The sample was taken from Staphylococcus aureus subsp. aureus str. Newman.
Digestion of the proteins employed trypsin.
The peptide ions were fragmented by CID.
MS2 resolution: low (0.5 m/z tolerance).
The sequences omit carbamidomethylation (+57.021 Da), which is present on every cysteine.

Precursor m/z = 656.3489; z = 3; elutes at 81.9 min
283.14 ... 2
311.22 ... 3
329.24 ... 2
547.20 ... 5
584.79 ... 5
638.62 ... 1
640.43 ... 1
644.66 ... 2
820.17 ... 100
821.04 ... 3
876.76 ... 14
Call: NTIPFDQEK[Label:13C(6)15N(2)]PFVTSGIR[Label:13C(6)15N(4)]
P(correct): 60%
Measured neutral mass: 1966.025 Da
Peak annotations: 820.17 y14++; 547.20 y14+++; 876.76 y15++; 584.79 y15+++; 329.24 b3+; 311.22 b3-H2O+